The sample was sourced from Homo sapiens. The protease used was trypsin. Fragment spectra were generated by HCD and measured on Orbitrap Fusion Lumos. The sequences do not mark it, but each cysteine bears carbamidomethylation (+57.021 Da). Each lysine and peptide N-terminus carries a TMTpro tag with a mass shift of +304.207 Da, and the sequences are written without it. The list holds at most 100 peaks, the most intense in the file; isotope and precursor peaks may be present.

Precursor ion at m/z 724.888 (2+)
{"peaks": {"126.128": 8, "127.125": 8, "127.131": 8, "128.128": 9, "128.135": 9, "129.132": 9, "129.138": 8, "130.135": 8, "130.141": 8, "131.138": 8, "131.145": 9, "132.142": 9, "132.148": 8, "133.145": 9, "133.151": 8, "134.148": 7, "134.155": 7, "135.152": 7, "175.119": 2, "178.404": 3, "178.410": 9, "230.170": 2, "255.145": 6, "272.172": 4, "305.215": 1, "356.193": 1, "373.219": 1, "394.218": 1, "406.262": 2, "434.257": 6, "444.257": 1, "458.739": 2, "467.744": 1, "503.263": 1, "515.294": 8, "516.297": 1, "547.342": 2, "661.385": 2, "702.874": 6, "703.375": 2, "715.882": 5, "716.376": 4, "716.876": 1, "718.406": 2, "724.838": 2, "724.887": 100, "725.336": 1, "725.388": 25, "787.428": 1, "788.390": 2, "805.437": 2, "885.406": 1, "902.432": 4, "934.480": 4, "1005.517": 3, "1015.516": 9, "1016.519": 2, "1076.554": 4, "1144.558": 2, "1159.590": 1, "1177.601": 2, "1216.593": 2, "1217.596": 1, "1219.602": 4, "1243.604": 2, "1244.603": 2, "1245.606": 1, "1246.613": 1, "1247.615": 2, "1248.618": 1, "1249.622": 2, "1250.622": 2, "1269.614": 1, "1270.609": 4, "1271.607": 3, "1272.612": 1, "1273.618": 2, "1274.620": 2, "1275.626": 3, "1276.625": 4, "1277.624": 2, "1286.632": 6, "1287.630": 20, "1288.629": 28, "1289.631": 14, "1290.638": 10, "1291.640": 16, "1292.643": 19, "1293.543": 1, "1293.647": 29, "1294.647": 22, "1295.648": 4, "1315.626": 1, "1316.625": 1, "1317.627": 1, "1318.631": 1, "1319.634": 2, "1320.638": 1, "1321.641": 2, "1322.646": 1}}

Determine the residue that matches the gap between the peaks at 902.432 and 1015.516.
The match is leucine or isoleucine (L/I): gap 113.084, residue mass 113.084.

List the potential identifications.
ELNGSEAATPR (very high)

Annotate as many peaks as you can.
reporter ion at 126.128, reporter ion at 127.125, reporter ion at 127.131, reporter ion at 128.128, reporter ion at 128.135, reporter ion at 129.132, reporter ion at 129.138, reporter ion at 130.135, reporter ion at 130.141, reporter ion at 131.138, reporter ion at 131.145, reporter ion at 132.142, reporter ion at 132.148, reporter ion at 133.145, reporter ion at 133.151, reporter ion at 134.148, reporter ion at 134.155, reporter ion at 135.152, y1 at 175.119, y2-NH3 at 255.145, y2 at 272.172, tag ion at 305.215, y3-NH3 at 356.193, y3 at 373.219, a1 at 406.262, b1 at 434.257, y4 at 444.257, y5 at 515.294, y5 13C at 516.297, b2 at 547.342, b3 at 661.385, parent-H2O(2+) at 715.882, b4 at 718.406, parent(2+) at 724.887, parent(2+) 13C at 725.388, b5-H2O at 787.428, y8 at 788.390, b5 at 805.437, y9-NH3 at 885.406, y9 at 902.432, b6 at 934.480, b7 at 1005.517, y10 at 1015.516, y10 13C at 1016.519, b8 at 1076.554, b9-H2O at 1159.590, b9 at 1177.601

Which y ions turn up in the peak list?
y1, y2, y3, y4, y5, y8, y9 and y10.

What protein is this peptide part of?
RNA polymerase II subunit A C-terminal domain phosphatase (CTDP1, Q9Y5B0), residues 383 to 393.

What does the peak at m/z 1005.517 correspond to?
m/z: 1005.517 | Ion: b7 | Description: the first 7 residues (ELNGSEA), charge 1+